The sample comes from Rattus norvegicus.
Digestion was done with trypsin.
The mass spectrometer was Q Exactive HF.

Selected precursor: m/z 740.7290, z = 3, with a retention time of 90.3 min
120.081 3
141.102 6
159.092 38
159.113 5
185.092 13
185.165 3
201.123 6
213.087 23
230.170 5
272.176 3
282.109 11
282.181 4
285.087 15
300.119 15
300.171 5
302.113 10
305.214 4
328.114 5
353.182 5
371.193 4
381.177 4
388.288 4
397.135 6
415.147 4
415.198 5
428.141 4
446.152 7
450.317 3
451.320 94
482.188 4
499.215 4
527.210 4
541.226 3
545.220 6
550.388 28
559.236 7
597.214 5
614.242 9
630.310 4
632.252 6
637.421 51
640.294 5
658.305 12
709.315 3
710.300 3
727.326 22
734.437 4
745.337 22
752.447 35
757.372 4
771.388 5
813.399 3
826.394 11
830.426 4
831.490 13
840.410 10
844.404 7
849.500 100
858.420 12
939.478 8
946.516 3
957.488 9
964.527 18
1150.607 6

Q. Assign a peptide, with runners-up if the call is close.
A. ISVGSDADLVIWDPDSVK(tmtpro) (confidence 99%)

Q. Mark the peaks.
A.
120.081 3 ?
141.102 6 ?
159.092 38 immonium W
159.113 5 ?
185.092 13 int DP-28
185.165 3 ?
201.123 6 b2
213.087 23 int DP
230.170 5 ?
272.176 3 int IW-28
282.109 11 int PDS-18
282.181 4 b3-18
285.087 15 ?
300.119 15 int PDS
300.171 5 int IW
302.113 10 int WD
305.214 4 tag ion
328.114 5 int DPD
353.182 5 ?
371.193 4 ?
381.177 4 ?
388.288 4 ?
397.135 6 ?
415.147 4 int DPDS
415.198 5 int IWD
428.141 4 ?
446.152 7 ?
450.317 3 ?
451.320 94 y1
482.188 4 ?
499.215 4 ?
527.210 4 ?
541.226 3 ?
545.220 6 ?
550.388 28 y2
559.236 7 ?
597.214 5 ?
614.242 9 ?
630.310 4 b7
632.252 6 ?
637.421 51 y3
640.294 5 ?
658.305 12 ?
709.315 3 ?
710.300 3 ?
727.326 22 b8-18
734.437 4 y4-18
745.337 22 b8
752.447 35 y4
757.372 4 ?
771.388 5 ?
813.399 3 ?
826.394 11 ?
830.426 4 a9
831.490 13 y5-18
840.410 10 b9-18
844.404 7 ?
849.500 100 y5
858.420 12 b9
939.478 8 b10-18
946.516 3 y6-18
957.488 9 b10
964.527 18 y6
1150.607 6 y7